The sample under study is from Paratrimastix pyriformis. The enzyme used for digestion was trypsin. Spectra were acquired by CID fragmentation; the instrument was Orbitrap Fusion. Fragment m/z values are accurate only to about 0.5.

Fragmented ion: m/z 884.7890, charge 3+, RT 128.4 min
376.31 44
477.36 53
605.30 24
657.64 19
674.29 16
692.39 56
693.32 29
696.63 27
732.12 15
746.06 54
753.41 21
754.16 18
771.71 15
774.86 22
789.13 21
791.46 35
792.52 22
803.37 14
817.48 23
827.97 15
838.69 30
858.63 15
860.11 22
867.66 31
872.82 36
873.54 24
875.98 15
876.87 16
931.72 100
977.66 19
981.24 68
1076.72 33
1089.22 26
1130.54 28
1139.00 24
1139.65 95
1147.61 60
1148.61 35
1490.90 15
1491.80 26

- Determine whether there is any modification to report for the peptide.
  Yes. The peptide carries the following: a TMT 6/10/11-plex tag on the N-terminus, carbamidomethylation on C5 and a TMT 6/10/11-plex tag on K20.

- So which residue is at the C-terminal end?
  K = lysine.

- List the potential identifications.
  [TMT6plex]-ENALC[Carbamidomethyl]SGDAPFVGQWVSQTK[TMT6plex] 0.99

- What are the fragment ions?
  376.31	y(1)
477.36	y(2)
605.30	y(3)
657.64	b(4)
674.29	y(4)-H2O
692.39	y(4)
693.32	y(4) 13C
696.63	b(11)^2 or y(10)-NH3^2
746.06	b(12)^2
753.41	y(11)^2
774.86	b(13)^2
789.13	y(12)^2
791.46	y(5)
792.52	y(5) 13C
817.48	b(5)
838.69	b(14)^2
931.72	b(15)^2
977.66	y(6)
981.24	b(16)^2
1076.72	b(8)
1147.61	b(9) or y(19)^2
1490.90	b(12)

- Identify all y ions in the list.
  y1, y2, y3, y4, y5, y6, y11 and y12.

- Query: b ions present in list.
  b4, b5, b8, b12, b13, b14, b15 and b16.

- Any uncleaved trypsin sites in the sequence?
  No, none.